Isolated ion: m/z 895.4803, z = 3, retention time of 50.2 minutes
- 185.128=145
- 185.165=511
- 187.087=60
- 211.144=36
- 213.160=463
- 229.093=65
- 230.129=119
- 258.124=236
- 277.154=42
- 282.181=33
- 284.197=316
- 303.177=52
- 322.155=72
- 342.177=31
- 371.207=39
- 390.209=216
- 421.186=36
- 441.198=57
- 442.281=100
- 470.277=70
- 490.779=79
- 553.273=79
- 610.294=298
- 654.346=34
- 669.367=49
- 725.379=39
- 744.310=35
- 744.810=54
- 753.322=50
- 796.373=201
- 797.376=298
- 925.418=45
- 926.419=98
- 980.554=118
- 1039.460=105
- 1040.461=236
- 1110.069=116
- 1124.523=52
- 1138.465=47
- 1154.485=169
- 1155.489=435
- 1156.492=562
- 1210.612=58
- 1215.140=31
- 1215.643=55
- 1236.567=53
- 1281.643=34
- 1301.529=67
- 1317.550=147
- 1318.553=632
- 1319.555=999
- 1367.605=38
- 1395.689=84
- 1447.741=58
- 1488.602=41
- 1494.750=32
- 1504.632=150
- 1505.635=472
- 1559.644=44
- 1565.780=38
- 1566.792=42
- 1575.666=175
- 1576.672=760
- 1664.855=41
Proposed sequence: AIAPLPENTIVAVNADDPTLSHLGQK
Confidence in the match: 90%
Competing matches: nothing close
Modifications: none
Formula: C118H194N32O39
Calculated mass: 2683.4181 Da
Precursor mass error: +0.4 ppm
Intensity explained: 9%
Backbone bonds with an ion: 11 of 25
Protein match: Lipid II isoglutaminyl synthase (glutamine-hydrolyzing) subunit MurT (murT, P74303)
Location: 167-192
Taxon: Synechocystis sp.
Neutral mass: 2683.419 Da
Stretches of unproven order: A1-I2, P4-L5, P6-I10, P18-L20, S21-K26
What each peak is: b2 at 185.128 | y9^2+ at 490.779 | y6 at 669.367 | y9 at 980.554 | y21^2+ at 1110.069 | y11 at 1210.612 | y23^2+ at 1215.140 | y23^2+ isotope at 1215.643 | y12 at 1281.643 | y13 at 1395.689 | y14 at 1494.750 | y15 at 1565.780 | y15 isotope at 1566.792 | y16 at 1664.855
Probably mixed in: VIAWYDNEWGYSQR (2+, m/z 893.91): b2 at 213.160 | b3 at 284.197 | y2 at 303.177 | y3 at 390.209 | b4 at 470.277 | y4 at 553.273 | y5 at 610.294 | y6 at 796.373 | y7 at 925.418 | y8 at 1039.460 | y9 at 1154.485 | y10 at 1317.550

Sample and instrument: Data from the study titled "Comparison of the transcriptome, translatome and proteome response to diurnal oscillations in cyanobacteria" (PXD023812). This one is from Synechocystis sp. PCC 6803 substr. GT-I. Sample conditions: strain: PCC 6803 substrain GT-I; material: cells; medium: BG-11; setting: turbidostat photobioreactor, artificial day-night light regime, 7% CO2. Digestion enzyme: trypsin. The instrument was Q Exactive HF, and the fragmentation method was HCD.